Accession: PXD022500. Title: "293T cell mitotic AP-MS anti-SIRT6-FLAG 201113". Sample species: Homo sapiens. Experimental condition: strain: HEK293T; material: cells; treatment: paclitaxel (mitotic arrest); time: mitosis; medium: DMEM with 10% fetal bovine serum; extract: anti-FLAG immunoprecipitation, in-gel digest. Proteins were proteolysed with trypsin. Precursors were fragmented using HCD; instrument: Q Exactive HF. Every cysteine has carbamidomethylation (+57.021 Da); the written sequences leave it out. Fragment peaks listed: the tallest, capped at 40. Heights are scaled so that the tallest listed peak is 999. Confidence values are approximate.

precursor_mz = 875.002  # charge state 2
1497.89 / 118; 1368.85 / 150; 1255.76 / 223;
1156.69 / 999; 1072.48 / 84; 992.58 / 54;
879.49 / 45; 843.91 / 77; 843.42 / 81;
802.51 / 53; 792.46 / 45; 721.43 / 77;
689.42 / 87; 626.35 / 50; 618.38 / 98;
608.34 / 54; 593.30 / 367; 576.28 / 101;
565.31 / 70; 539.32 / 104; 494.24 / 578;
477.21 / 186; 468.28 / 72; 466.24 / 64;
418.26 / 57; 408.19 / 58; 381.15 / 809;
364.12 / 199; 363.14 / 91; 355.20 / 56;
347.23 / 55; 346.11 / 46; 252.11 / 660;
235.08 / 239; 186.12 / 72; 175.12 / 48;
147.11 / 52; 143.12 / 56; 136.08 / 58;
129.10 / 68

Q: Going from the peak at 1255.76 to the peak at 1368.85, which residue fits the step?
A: That is a gap of 113.09, so it matches leucine or isoleucine (L/I) (residue mass 113.08).

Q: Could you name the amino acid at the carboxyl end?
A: It is lysine (K).

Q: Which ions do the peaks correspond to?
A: {"y1": 147.11, "y3": 347.23, "y4": 418.26, "y6": 618.38, "y7": 689.42, "y8": 802.51, "y12": 1156.69, "y13": 1255.76, "y14": 1368.85, "y15": 1497.89, "b2": 252.11, "b3": 381.15, "b4": 494.24, "b5": 593.30, "y1-H2O": 129.10, "b2-NH3": 235.08, "b3-H2O": 363.14, "b3-NH3": 364.12, "b4-NH3": 477.21, "b5-NH3": 576.28, "a4": 466.24, "a5": 565.31, "internal PGSL": 355.20, "internal PGSLI": 468.28, "internal PGSLIA": 539.32}

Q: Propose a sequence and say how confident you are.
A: NHEIVPGSLIASIASLK
Probability: 99%

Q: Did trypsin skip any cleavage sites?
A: No, none.

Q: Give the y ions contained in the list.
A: y1, y3, y4, y6, y7, y8, y12, y13, y14 and y15.

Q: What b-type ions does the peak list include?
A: b2, b3, b4 and b5.

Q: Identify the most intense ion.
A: It is y12 at m/z 1156.69: the last 12 residues (PGSLIASIASLK), charge 1+.